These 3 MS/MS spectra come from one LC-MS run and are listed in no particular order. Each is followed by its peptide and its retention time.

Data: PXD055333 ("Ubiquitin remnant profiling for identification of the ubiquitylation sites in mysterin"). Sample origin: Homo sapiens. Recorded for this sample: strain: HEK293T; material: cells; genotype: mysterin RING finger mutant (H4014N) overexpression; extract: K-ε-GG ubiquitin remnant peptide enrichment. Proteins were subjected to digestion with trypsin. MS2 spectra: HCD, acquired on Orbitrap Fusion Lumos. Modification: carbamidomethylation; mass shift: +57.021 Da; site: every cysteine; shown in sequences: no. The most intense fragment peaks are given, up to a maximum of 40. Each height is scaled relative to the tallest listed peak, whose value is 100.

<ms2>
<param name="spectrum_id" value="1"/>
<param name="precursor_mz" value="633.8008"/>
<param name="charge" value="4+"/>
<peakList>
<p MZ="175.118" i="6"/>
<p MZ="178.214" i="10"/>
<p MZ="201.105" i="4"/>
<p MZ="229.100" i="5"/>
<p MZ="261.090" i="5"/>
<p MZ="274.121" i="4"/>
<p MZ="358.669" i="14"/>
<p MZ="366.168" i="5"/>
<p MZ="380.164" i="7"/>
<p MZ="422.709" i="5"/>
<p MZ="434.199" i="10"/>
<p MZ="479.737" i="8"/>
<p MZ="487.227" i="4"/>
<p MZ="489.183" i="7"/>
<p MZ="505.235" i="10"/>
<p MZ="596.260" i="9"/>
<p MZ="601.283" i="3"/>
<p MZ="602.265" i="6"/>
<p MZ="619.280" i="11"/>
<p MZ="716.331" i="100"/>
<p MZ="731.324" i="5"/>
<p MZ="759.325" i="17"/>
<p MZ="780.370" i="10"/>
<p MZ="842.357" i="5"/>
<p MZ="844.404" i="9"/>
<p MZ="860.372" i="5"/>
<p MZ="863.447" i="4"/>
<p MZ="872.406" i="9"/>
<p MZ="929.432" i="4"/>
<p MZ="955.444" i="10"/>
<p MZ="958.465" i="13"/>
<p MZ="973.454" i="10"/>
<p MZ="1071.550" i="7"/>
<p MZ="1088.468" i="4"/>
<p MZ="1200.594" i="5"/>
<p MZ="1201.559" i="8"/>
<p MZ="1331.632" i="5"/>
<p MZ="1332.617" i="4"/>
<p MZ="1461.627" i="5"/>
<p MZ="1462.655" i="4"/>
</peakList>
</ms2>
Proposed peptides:
1. ICANHYITPMMELK[GG]PNAGSDR	high
Annotated peaks:
| m/z | ion |
|---|---|
| 175.118 | y1 |
| 201.105 | int. PM-CO |
| 229.100 | int. PM |
| 261.090 | int. ME |
| 274.121 | b2 |
| 358.669 | y7(2+) |
| 380.164 | b6(2+) |
| 434.199 | y4 |
| 479.737 | y8(2+) |
| 487.227 | b8(2+) |
| 489.183 | int. PMME |
| 505.235 | y5 |
| 596.260 | b5 |
| 601.283 | b10(2+) |
| 602.265 | int. PMMEL |
| 619.280 | y6 |
| 716.331 | y7 |
| 731.324 | b12(2+) |
| 759.325 | b6 |
| 780.370 | y13(2+) |
| 844.404 | int. PMMELK[GG] |
| 872.406 | b7 |
| 955.444 | b8-H2O |
| 958.465 | y8 |
| 973.454 | b8 |
| 1071.550 | y9 |
| 1200.594 | y10 |
| 1201.559 | b10 |
| 1331.632 | y11 |
| 1461.627 | b12 |
Elution time: 65.1 minutes

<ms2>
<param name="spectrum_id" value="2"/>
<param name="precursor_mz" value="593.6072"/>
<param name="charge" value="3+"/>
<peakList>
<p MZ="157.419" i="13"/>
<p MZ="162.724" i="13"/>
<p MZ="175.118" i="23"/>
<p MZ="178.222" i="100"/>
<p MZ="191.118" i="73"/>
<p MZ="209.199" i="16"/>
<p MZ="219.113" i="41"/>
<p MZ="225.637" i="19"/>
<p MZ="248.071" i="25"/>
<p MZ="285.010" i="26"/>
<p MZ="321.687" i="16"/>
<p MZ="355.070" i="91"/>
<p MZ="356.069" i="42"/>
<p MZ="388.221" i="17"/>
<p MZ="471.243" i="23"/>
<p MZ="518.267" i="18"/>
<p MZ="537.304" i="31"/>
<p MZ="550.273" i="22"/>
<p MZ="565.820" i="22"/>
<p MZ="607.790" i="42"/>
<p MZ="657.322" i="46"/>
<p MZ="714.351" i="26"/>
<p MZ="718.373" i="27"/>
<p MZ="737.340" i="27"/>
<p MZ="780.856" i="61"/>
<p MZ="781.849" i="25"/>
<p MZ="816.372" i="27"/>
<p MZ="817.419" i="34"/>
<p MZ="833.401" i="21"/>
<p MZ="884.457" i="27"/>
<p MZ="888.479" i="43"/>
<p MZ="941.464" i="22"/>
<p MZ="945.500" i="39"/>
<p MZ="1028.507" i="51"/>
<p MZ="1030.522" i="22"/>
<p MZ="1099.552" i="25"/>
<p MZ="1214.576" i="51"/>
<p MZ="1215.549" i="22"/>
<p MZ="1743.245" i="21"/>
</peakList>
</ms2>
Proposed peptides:
1. FASCVDASGGLK[GG]CHR	high
Annotated peaks:
| m/z | ion |
|---|---|
| 175.118 | y1 |
| 191.118 | a2 |
| 219.113 | b2 |
| 248.071 | int. SC |
| 471.243 | y7(2+) |
| 550.273 | y9(2+) |
| 607.790 | y10(2+) |
| 657.322 | y11(2+) |
| 714.351 | y4 |
| 737.340 | y12(2+) |
| 780.856 | y13(2+) |
| 816.372 | y14(2+) |
| 884.457 | y6 |
| 941.464 | y7 |
| 1028.507 | y8 |
| 1099.552 | y9 |
| 1214.576 | y10 |
Elution time: 43.9 minutes

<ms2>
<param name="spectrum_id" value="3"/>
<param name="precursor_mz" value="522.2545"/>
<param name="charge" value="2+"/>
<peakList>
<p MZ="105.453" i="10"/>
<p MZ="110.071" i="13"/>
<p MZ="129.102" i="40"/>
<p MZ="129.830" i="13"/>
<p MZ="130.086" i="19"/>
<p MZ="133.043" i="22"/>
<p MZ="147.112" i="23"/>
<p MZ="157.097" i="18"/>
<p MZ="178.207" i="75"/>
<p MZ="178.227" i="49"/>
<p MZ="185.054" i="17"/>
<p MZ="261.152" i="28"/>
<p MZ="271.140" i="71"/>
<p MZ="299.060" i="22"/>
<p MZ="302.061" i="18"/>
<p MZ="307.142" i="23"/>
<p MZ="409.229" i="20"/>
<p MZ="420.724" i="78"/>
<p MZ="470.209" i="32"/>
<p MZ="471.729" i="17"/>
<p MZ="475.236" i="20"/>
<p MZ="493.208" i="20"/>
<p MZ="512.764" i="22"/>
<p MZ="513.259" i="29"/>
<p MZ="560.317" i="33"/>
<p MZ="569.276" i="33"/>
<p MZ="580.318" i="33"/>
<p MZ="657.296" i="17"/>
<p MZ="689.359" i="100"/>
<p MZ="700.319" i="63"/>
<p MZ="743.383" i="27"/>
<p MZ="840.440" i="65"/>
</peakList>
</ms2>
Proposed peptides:
1. TK[GG]MVYCK	high
Annotated peaks:
| m/z | ion |
|---|---|
| 129.102 | y1-H2O |
| 130.086 | y1-NH3 |
| 133.043 | immonium C(cam) |
| 147.112 | y1 |
| 307.142 | y2 |
| 470.209 | y3 |
| 471.729 | y6(2+) |
| 475.236 | b3 |
| 513.259 | precursor-H2O(2+) |
| 569.276 | y4 |
| 700.319 | y5 |
Elution time: 32.2 minutes